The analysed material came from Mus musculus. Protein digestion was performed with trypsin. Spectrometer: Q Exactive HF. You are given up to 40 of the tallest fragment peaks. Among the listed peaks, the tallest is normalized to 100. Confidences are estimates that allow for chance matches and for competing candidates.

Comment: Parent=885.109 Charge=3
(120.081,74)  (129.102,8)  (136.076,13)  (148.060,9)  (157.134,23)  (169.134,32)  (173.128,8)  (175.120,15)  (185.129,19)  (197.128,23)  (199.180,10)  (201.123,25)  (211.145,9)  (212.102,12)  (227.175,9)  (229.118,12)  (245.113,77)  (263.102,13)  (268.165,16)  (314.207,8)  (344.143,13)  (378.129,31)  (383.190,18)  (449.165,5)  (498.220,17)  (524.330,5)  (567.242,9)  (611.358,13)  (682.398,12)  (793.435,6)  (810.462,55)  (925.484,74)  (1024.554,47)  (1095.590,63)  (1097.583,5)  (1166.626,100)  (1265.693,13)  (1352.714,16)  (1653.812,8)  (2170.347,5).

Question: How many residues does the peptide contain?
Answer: Residue count: 25.

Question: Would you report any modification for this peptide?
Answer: The answer is no.

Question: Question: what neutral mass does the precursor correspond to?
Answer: 2652.305 Da. Working: subtract the proton mass 1.00728 from the m/z, then multiply by 3.

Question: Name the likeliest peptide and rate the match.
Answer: LAFDDLEPVADDSVAAVDQASHLVR [secure, 99%]

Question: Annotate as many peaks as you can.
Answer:
120.08  immonium F
157.13  a2
169.13  internal PV-CO
175.12  y1
185.13  b2
197.13  internal PV
201.12  internal DL-CO
229.12  internal DL
263.10  internal FD
268.17  internal PVA
344.14  internal DDL
378.13  internal FDD
383.19  internal PVAD
449.17  internal AFDD
498.22  internal PVADD
524.33  y4
611.36  y5
682.40  y6
793.44  y7-NH3
810.46  y7
925.48  y8
1024.55  y9
1095.59  y10
1166.63  y11
1265.69  y12
1352.71  y13
1653.81  y16